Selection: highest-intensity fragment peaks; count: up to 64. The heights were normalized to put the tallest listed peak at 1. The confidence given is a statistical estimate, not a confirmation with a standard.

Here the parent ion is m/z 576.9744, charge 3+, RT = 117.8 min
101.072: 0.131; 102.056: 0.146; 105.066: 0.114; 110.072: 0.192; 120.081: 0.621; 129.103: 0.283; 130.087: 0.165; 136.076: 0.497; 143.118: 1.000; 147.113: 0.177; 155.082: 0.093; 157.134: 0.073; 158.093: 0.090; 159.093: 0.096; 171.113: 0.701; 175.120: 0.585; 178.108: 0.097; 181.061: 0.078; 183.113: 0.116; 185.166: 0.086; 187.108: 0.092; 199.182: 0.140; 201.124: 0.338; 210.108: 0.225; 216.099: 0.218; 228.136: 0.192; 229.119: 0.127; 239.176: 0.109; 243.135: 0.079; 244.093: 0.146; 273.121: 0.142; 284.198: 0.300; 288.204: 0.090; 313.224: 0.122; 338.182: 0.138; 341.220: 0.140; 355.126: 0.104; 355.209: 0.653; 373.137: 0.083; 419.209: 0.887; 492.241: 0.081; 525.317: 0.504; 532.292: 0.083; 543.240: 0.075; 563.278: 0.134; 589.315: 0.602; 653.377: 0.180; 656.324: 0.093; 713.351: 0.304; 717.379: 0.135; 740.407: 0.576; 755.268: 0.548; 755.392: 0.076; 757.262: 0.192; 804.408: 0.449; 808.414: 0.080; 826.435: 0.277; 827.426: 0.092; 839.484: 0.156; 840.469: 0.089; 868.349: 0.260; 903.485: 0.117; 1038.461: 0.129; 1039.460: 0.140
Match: AVGLEDQIVSQGIPM(ox)R
Estimated probability: 99%
Close rivals: n/a
Modifications: oxidation on M15
Molecular formula: C73H125N21O25S
Theoretical neutral mass: 1727.8876 Da
Precursor error: +7.9 ppm
Share of listed intensity explained: 58%
Taxon: Homo sapiens
Observed mass: 1727.901 Da
Order not shown by the fragments: A1-V2, E5-Q7, P14-M15
Labelled peaks: Imm-Q at 101.072 | Imm-E at 102.056 | a2 at 143.118 | y1-NH3 at 158.093 | b2 at 171.113 | y1 at 175.120 | y3-CH4SO++ at 178.108 | y3++ at 210.108 | b3 at 228.136 | int(SQG) at 273.121 | a4 at 313.224 | b4 at 341.220 | int(EDQ-H2O) at 355.126 | y3-CH4SO at 355.209 | int(EDQ) at 373.137 | y3 at 419.209 | y5-CH4SO at 525.317 | y4 at 532.292 | y5 at 589.315 | y6-CH4SO at 653.377 | b7 at 713.351 | y6 at 717.379 | y7-CH4SO at 740.407 | y7 at 804.408 | b8 at 826.435 | y8-CH4SO at 839.484 | y8 at 903.485

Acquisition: Species sampled: Homo sapiens. Experimental condition: method: Q Exactive, LC-MS/MS. The digest was prepared with trypsin. The peptide ions were fragmented by HCD.